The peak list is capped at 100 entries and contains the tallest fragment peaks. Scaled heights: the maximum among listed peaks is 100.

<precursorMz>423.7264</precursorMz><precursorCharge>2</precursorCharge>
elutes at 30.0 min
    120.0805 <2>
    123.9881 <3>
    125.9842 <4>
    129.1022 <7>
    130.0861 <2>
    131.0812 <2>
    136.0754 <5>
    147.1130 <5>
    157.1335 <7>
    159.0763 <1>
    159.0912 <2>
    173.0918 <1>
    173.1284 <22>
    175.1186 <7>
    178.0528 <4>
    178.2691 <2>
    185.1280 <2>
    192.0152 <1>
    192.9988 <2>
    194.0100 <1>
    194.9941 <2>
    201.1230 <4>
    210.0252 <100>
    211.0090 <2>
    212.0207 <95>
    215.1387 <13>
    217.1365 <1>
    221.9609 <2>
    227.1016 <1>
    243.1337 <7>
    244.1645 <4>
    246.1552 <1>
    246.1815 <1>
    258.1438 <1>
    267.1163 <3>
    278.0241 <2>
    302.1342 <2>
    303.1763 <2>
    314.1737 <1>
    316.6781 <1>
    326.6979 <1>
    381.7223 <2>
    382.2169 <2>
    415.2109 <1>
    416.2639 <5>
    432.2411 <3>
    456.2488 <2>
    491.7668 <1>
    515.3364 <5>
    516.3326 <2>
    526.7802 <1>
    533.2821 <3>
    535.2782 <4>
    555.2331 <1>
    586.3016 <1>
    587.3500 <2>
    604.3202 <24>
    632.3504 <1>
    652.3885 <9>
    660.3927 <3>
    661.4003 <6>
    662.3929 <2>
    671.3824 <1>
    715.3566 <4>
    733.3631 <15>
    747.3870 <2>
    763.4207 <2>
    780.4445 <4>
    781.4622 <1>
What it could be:
#1 IEATWAR (0.99)
Molecular formula: C38H59N11O11
Theoretical neutral mass: 845.4396 Da
Precursor mass error: -1.5 ppm
Species: Mus musculus
Fragment annotation: 175.12 is y1 | 246.16 is y2 | 533.28 is y4 | 604.32 is y5 | 733.36 is y6 | 243.13 is b2 | 314.17 is b3 | 715.36 is y6-18 | 215.14 is a2 | 159.09 is immonium W

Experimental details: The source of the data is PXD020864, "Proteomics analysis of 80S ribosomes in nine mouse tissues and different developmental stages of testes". The sample is from Mus musculus. Sample details: material: kidney; time: adult; extract: 80S ribosome (monosome) proteins. The protein sample was treated with trypsin for digestion. Which instrument and fragmentation? Orbitrap Fusion Lumos and HCD.